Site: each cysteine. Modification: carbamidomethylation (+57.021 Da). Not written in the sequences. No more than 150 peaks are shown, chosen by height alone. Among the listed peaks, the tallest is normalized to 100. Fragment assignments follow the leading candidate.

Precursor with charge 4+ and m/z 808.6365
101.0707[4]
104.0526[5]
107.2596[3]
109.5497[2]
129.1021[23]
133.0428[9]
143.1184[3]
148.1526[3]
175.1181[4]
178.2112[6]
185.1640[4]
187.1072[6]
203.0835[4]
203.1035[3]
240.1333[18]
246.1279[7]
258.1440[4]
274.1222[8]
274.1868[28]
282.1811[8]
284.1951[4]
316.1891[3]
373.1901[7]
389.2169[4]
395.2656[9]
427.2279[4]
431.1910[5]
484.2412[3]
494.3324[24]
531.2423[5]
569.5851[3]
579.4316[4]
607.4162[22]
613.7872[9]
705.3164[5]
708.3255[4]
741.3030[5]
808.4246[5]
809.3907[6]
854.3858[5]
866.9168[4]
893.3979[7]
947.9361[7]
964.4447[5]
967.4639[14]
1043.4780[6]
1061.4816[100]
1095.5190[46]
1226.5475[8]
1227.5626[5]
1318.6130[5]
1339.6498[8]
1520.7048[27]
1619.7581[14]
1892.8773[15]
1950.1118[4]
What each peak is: 175.12 -> y(1), 274.19 -> y(2), 389.22 -> y(3), 705.32 -> y(6), 893.40 -> y(8), 964.44 -> y(9), 1061.48 -> y(10), 531.24 -> y(10)++, 1318.61 -> y(12), 1520.70 -> y(14), 1619.76 -> y(15), 866.92 -> y(16)++, 1892.88 -> y(17), 741.30 -> b(6), 854.39 -> b(7), 967.46 -> b(8), 484.24 -> b(8)++, 1095.52 -> b(9), 1226.55 -> b(10), 613.79 -> b(10)++, 1339.65 -> b(11), 1043.48 -> y(10)-H2O, 187.11 -> a(2), 203.08 -> AM internal, 240.13 -> EK-H2O internal, 246.13 -> LC-CO internal, 258.14 -> EK internal, 274.12 -> LC internal, 284.20 -> LVA internal, 373.19 -> LQM internal, 101.07 -> immonium Q, 104.05 -> immonium M, 133.04 -> immonium C(cam)
Call: DVM[Oxidation]QNHLLQMLCLVAMEKPASTNSDDVR
Confidence: 99%
Molecular formula: C133H223N39O46S4 | Calculated mass: 3230.5192 Da | Explained intensity: 72% | Precursor neutral mass: 3230.517 Da | Residues the ladder does not order: D1-H6, A15-M16, E17-K18, S21-T22, N23-D25

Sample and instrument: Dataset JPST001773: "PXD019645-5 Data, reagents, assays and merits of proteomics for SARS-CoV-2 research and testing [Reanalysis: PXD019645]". Deep-scale proteomes of cell line models used in SARS-CoV-2 research (Calu-3, Caco-2, ACE2-transfected A549, Vero E6) and proteome changes upon viral infection of Vero E6 cells, reanalysed here. Cleavage enzyme: trypsin. The measurements were made on Orbitrap Fusion Lumos.